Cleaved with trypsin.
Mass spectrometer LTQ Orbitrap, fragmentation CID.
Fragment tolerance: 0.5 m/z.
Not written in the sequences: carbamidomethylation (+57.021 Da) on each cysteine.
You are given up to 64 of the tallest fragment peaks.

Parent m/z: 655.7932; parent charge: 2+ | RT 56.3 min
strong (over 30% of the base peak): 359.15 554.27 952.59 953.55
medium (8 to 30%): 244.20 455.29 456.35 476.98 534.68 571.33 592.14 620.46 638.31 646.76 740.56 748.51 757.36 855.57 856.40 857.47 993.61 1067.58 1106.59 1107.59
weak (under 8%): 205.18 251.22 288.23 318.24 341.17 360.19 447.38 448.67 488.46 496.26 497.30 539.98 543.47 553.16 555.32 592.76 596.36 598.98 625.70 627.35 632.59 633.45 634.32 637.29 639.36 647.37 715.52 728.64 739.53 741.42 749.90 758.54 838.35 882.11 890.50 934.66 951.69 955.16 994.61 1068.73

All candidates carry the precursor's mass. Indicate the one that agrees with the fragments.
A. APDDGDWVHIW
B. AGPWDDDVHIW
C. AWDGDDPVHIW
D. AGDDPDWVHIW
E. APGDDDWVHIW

Option: D; peptide: AGDDPDWVHIW. Counting the matched b and y ions gives 14 for A, 12 for B, 10 for C, 21 for D and 16 for E.

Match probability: 0.99
Fragment assignments: [(205.18, "y1+"), (318.24, "y2+"), (455.29, "y3+"), (554.27, "y4+"), (740.56, "y5+"), (855.57, "y6+"), (952.59, "y7+"), (476.98, "y7++"), (1067.58, "y8+"), (534.68, "y8++"), (592.14, "y9++"), (620.46, "y10++"), (244.20, "b3+"), (359.15, "b4+"), (571.33, "b6+"), (757.36, "b7+"), (856.40, "b8+"), (993.61, "b9+"), (1106.59, "b10+"), (341.17, "b4-H2O+"), (838.35, "b8-H2O+"), (646.76, "precursor-H2O++"), (360.19, "b4+ iso1"), (555.32, "y4+ iso1"), (741.42, "y5+ iso1"), (758.54, "b7+ iso1"), (857.47, "b8+ iso1"), (953.55, "y7+ iso1"), (994.61, "b9+ iso1"), (1068.73, "y8+ iso1"), (1107.59, "b10+ iso1")]